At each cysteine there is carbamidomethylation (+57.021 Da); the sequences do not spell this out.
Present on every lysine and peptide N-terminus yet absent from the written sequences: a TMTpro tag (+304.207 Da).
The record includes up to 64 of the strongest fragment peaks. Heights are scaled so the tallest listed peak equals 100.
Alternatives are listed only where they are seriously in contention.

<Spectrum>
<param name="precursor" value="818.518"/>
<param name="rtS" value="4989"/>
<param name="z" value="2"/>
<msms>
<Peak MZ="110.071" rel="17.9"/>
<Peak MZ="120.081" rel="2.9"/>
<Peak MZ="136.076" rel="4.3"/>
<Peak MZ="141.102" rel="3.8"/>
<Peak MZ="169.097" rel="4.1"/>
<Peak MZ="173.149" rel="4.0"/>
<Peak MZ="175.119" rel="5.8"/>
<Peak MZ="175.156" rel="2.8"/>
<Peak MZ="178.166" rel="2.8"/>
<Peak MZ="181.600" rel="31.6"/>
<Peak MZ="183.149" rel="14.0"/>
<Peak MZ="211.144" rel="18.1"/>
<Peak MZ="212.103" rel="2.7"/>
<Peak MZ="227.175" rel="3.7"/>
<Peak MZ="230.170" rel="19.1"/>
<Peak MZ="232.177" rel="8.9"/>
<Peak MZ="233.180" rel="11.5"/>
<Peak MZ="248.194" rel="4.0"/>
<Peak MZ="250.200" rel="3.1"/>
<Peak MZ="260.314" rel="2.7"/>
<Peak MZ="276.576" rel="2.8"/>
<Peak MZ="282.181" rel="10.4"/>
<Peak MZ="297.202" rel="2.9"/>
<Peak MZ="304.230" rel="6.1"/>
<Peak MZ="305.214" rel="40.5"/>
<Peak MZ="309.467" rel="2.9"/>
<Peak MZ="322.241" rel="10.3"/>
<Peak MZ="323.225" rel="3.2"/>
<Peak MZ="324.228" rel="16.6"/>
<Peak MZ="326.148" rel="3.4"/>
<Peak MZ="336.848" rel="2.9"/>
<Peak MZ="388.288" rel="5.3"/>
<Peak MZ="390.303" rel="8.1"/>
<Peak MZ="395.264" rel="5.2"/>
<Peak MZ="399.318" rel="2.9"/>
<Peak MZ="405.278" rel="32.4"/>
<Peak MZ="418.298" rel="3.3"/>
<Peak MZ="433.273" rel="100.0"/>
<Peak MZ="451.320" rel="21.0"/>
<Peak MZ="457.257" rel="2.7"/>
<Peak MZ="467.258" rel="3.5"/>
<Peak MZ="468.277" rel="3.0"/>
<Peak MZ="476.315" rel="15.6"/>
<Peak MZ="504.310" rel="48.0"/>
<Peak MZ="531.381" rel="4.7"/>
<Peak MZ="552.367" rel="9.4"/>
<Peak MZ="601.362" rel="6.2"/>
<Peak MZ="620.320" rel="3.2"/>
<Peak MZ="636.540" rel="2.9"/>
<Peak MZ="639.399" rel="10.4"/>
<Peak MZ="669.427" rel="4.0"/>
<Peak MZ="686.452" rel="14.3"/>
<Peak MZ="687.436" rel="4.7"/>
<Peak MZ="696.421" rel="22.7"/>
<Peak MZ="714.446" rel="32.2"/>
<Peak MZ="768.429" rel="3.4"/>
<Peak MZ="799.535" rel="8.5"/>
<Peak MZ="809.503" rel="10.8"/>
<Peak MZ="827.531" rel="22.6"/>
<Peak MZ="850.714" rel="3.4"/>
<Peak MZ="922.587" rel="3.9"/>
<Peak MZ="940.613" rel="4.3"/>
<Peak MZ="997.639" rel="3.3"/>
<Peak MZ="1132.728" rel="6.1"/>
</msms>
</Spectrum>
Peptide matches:
1. QAPLLIGSTK (very high)
Elemental formula: C62[13C]14H132N14[15N]4O20 | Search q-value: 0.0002 | From protein: Fatty acid synthase (Fasn, P19096) | Position in protein: 317-326 | Taxon: Mus musculus | Observed mass: 1635.021 Da
Ion assignments:
AP-CO internal 141.10
AP internal 169.10
PL-CO internal 183.15
PL internal 211.14
LL internal 227.18
APL internal 282.18
tag ion 305.21
PLL internal 324.23
APLL internal 395.26
a1+ 405.28
b1+ 433.27
y1+ 451.32
a2+ 476.32
b2+ 504.31
y2+ 552.37
b3+ 601.36
y3+ 639.40
a4+ 686.45
y4+ 696.42
b4+ 714.45
a5+ 799.54
y5+ 809.50
b5+ 827.53
y6+ 922.59
b6+ 940.61
b7+ 997.64
y8+ 1132.73

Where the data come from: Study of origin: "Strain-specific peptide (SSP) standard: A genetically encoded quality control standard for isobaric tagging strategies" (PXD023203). Sample: Mus musculus. Conditions of this sample: material: liver; mixed channels: liver from 8 mouse strains (129S1/SvImJ, A/J, C57BL/6J, CAST/EiJ, NOD/ShiLtJ, NZO/HlLtJ, PWK/PhJ, WSB/EiJ). The digesting enzyme was trypsin. The mass spectrometer used was Orbitrap Eclipse, with HCD as the fragmentation method.